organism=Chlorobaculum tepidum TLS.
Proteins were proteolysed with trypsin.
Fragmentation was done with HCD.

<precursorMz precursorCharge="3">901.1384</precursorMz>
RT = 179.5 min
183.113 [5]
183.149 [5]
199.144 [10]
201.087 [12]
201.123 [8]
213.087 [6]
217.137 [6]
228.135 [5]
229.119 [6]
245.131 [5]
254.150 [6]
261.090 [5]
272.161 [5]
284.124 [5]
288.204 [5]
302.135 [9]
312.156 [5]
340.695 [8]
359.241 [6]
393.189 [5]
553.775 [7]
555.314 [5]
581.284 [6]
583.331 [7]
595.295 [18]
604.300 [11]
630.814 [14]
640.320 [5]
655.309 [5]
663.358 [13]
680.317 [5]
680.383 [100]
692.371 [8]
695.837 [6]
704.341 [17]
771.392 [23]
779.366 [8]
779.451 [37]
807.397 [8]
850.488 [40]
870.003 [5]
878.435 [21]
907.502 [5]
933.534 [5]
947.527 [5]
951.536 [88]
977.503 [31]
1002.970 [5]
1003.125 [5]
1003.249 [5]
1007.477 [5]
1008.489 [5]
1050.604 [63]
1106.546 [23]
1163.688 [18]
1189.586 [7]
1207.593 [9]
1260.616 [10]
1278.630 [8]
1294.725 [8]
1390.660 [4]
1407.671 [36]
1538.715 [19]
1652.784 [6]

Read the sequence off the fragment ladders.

Neutral precursor mass: 2700.393 Da, from m/z 901.1384 at charge 3+.

Reading from the C-terminal end, the y series starts at water plus a proton (19.018):
y2 288.204: +269.186 = a gap that fits L/I + R (order open)
y3 359.241: +71.037 = A
y5 583.331: +224.090 = a gap that fits H + S (order open)
y6 680.383: +97.052 = P
y7 779.451: +99.068 = V
y8 850.488: +71.037 = A
y9 951.536: +101.048 = T
y10 1050.604: +99.068 = V
y11 1163.688: +113.084 = L/I
y12 1294.725: +131.037 = M
What remains between the final y ion and the whole peptide (MH+)? 1406.68 = a gap, left open

b series from the N-terminal end, starting value H+ (1.007):
b2 199.144: +198.137 = a gap consistent with V + V
b ion 555.314: +356.170 = a gap, left open
b ion 692.371: +137.057 = H
b ion 807.397: +115.026 = D
b ion 878.435: +71.038 = A
b ion 977.503: +99.068 = V
b ion 1106.546: +129.043 = E
b ion 1207.593: +101.047 = T
b ion 1278.630: +71.037 = A
b ion 1407.671: +129.041 = E
b ion 1538.715: +131.044 = M

What the steps support is [gap 198.137][gap 356.170]HDAVETAEMLVTAVP[gap 224.090]A[gap 269.186]; they leave the rest open. I and L are not distinguished.

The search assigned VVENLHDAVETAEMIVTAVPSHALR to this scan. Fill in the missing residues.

198.137: VV, 198.137 by calculation
356.170: ENL, 356.170 by calculation
224.090: SH, 224.091 by calculation
269.186: LR, 269.185 by calculation
Total: 2700.390 Da calculated, 2700.393 Da from the precursor.

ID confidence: secure
What each peak is:
183.113  int(VT-H2O)
199.144  b2
201.087  int(AE)
201.123  int(VT)
217.137  int(MI-CO)
228.135  int(NL)
229.119  int(VE)
245.131  int(MI)
254.150  int(VTA-H2O)
261.090  int(EM)
272.161  int(VTA)
284.124  int(ETA-H2O)
288.204  y2
302.135  int(ETA)
340.695  y6++
359.241  y3
393.189  int(PSHA)
553.775  b10++
555.314  b5
583.331  y5
595.295  b11-H2O++
604.300  b11++
630.814  b12-H2O++
663.358  y6-NH3
680.383  y6
692.371  b6
704.341  b13++
779.451  y7
807.397  b7
850.488  y8
878.435  b8
951.536  y9
977.503  b9
1050.604  y10
1106.546  b10
1163.688  y11
1189.586  b11-H2O
1207.593  b11
1260.616  b12-H2O
1278.630  b12
1294.725  y12
1407.671  b13
1538.715  b14